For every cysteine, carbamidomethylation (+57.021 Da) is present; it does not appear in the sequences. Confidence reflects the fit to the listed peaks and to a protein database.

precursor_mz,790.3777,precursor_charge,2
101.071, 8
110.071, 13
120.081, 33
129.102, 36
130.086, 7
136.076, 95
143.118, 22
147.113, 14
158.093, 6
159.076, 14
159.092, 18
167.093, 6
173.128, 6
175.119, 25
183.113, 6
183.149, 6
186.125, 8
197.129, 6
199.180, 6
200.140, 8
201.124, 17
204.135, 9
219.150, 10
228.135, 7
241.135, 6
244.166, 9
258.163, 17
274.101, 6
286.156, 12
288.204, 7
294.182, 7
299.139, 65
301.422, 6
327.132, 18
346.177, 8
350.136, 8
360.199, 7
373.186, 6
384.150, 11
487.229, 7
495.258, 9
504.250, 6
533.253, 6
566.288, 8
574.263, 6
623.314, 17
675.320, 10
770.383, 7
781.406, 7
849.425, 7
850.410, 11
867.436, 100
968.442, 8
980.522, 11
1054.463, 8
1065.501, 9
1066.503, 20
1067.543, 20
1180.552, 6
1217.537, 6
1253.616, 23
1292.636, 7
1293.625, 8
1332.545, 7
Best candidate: YYGESLPFGANSFK
P(correct): 0.99
Modified residues: none
Molecular formula: C75H102N16O22
Calculated monoisotopic mass: 1578.7355 Da
Precursor error: +3.4 ppm
Intensity explained: 61%
Backbone bonds with an ion: 11 of 13
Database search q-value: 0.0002
Order not shown by the fragments: N11-S12
Peak assignments:
120.081  Imm-F
129.102  y1-H2O
130.086  y1-NH3
136.076  Imm-Y
147.113  y1
173.128  int(SL-CO)
183.113  int(SL-H2O)
201.124  int(SL)
274.101  int(GES)
294.182  y2
299.139  a2
327.132  b2
350.136  int(YGE)
373.186  int(PFGA)
384.150  b3
487.229  int(PFGAN)
495.258  y4
566.288  y5
574.263  int(PFGANS)
623.314  y6
770.383  y7
849.425  y8-H2O
850.410  y8-NH3
867.436  y8
980.522  y9
1067.543  y10
1253.616  y12

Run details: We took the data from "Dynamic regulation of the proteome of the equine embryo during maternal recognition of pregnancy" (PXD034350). Material from Equus caballus was analysed. Embryo samples concentrated on 10K Amicon filters, short SDS-PAGE, in-gel reduction, alkylation, LysC and trypsin digestion; nano-LC on a 50 cm C18 EasySpray column coupled to a Q Exactive HF-X, data-dependent acquisition, MaxQuant analysis. Protein digestion was performed with trypsin. Spectra were acquired by HCD fragmentation.